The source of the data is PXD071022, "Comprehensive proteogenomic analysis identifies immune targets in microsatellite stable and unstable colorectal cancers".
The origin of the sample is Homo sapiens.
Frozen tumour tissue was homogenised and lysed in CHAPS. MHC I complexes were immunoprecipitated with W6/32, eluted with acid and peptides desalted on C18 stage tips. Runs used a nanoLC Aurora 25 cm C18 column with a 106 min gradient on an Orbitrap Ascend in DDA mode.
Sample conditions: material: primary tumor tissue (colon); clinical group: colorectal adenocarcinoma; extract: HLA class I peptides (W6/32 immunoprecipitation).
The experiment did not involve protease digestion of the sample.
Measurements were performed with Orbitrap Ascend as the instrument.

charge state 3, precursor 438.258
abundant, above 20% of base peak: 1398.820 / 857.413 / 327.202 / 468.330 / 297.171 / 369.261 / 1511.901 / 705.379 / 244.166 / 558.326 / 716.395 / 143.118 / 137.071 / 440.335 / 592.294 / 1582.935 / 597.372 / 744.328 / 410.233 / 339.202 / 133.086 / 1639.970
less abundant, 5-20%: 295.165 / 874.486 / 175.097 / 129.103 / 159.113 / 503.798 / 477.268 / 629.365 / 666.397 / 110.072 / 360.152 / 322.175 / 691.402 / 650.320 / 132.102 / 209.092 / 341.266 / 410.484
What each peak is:
244.166,y2 +PK
558.326,y5 +SNI
629.365,y6 +A
716.395,y7 +S
369.261,b3 +RVI
468.330,b4 +V
597.372,b5 +E
129.103,y1-18
666.397,b6-18
341.266,a3
440.335,a4
360.152,internal SASN
First choice: RVIVESASNIPK, 99%
Molecular formula: C57H101N17O18; Matched intensity: 31%; Bond coverage: 6 of 11; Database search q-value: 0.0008; Protein match: Myoferlin (MYOF, Q9NZM1); Organism: Homo sapiens; Order taken from the database: R1-I3, S8-I10, P11-K12